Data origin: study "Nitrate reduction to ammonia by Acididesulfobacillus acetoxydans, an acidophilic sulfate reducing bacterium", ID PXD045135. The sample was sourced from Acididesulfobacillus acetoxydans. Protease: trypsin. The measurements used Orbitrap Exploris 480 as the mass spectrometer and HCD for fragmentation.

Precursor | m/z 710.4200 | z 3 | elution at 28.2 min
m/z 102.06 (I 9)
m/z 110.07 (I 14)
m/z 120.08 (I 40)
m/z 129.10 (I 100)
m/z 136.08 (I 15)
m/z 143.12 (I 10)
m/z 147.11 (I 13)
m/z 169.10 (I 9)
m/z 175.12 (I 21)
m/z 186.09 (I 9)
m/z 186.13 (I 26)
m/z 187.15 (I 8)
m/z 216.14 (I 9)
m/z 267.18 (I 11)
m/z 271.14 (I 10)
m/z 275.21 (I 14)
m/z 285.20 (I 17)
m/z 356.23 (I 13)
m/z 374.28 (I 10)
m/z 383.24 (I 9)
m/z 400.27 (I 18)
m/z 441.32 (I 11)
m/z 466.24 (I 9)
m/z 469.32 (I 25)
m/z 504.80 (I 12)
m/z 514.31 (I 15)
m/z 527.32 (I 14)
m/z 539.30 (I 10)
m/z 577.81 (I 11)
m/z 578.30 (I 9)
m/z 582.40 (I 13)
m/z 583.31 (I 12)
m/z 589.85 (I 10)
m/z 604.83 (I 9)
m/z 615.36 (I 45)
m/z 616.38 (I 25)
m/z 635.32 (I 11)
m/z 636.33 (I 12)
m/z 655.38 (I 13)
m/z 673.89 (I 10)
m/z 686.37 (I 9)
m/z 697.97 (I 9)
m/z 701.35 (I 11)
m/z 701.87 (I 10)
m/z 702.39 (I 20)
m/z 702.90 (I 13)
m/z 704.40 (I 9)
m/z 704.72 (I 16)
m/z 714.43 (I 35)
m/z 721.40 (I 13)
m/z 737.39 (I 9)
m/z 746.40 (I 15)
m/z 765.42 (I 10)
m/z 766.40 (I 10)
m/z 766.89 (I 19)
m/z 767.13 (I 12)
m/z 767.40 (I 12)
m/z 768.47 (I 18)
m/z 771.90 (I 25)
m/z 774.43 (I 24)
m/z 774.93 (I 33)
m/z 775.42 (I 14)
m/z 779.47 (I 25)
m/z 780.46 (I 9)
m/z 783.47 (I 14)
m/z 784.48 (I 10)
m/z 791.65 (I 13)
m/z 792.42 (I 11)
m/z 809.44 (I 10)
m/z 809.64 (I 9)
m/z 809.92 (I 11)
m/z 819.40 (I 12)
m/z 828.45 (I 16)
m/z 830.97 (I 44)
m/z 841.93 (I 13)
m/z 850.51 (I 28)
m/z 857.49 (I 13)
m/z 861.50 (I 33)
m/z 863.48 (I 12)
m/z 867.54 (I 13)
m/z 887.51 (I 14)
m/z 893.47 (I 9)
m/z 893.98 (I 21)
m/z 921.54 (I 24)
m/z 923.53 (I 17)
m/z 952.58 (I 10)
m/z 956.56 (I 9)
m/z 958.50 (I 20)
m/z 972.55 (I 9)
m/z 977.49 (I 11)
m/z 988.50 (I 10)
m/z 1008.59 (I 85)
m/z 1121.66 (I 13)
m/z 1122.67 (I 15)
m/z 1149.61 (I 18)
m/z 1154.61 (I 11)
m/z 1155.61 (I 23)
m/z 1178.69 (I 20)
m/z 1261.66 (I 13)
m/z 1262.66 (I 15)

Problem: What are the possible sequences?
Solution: GKVAIIGSGPAGLSAAYELVKK
Certainty: confident
Could also be: n/a

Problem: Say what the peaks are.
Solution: 102.06 imm. E, 129.10 y1-H2O, 136.08 imm. Y, 147.11 y1, 169.10 b2-NH3, 186.13 b2, 267.18 b3-H2O, 275.21 y2, 285.20 b3, 356.23 b4, 374.28 y3, 383.24 b9-H2O(2+), 441.32 a5, 469.32 b5, 504.80 b12(2+), 582.40 b6, 589.85 y11(2+), 673.89 y13(2+), 702.39 y14(2+), 737.39 y15-NH3(2+), 765.42 y16-H2O(2+), 774.43 y16(2+), 774.93 y16(2+) 13C, 779.47 y6, 783.47 b9, 830.97 y17(2+), 850.51 y7, 887.51 y18(2+), 921.54 y8, 972.55 y20(2+), 1008.59 b12, 1121.66 b13, 1122.67 b13 13C, 1178.69 y11
Probably co-isolated: LGDKIQLVGDDLFVTNPKR, 3+, precursor 710.07. Ions: 175.12 y1, 400.27 y3, 514.31 y4, 527.32 b5, 615.36 y5, 655.38 b6, 714.43 y6, 768.47 b7, 861.50 y7, 867.54 b8, 1154.61 b11, 1261.66 y11